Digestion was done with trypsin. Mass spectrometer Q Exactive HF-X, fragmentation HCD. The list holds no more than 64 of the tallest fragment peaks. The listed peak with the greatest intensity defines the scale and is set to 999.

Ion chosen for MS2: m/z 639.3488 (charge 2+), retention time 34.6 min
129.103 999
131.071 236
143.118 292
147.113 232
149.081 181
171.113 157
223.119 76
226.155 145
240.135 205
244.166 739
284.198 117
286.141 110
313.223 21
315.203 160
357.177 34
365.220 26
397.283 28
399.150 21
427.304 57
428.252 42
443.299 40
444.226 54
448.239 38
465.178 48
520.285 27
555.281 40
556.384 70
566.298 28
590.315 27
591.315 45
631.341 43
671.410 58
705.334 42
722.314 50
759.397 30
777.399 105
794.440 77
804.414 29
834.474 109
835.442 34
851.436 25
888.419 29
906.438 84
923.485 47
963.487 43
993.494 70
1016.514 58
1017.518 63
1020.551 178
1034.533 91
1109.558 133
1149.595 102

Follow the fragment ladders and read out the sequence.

Since the precursor at m/z 639.3488 has charge 2+, its neutral mass is 1276.683 Da.

Reading from the C-terminal end, the y series starts at water plus a proton (19.018):
y1 147.113: +128.095 = K
y2 244.166: +97.053 = P
y3 315.203: +71.037 = A
y4 443.299: +128.096 = K
y5 556.384: +113.085 = L/I
y6 671.410: +115.026 = D
y7 834.474: +163.064 = Y
y8 1020.551: +186.077 = W
y9 1149.595: +129.044 = E
Last y -> MH+ (whole peptide): 128.10 = K

b series, N-terminal end first, starting from the mass of a proton (1.007):
b(n) 444.226: +443.219 = an open gap
b(n) 722.314: +278.088 = a gap (could be D + Y, or M + M(+15.99), in either order)
b(n) 963.487: +241.173 = a gap (could be K + L/I, in either order)
b(n) 1034.533: +71.046 = A
Spacing between the final b ion and MH+ minus water: 225.15 = a gap (could be K + P, in either order)

Spectrum assigned to KEWYDLKAPK (calc. 1276.682 Da). These steps cannot tell L from I.

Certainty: 99%
Peak labels: 129.103 -> y1-H2O | 244.166 -> y2 | 147.113 -> y1 | 240.135 -> b2-H2O | 1020.551 -> y8 | 315.203 -> y3 | 226.155 -> y2-H2O | 834.474 -> y7 | 1149.595 -> y9 | 1034.533 -> b8 | 556.384 -> y5 | 1017.518 -> b8-H2O isotope | 1016.514 -> b8-H2O | 671.410 -> y6 | 444.226 -> b3 | 722.314 -> b5 | 465.178 -> internal WYD | 963.487 -> b7 | 428.252 -> internal DLKA | 443.299 -> y4 | 566.298 -> b9++ | 313.223 -> internal LKA
Further peaks fit a co-eluting peptide: AVDAETAEKAFK (2+), giving 171.113 -> b2 | 286.141 -> b3 | 357.177 -> b4 | 365.220 -> y3 | 794.440 -> y7 | 923.485 -> y8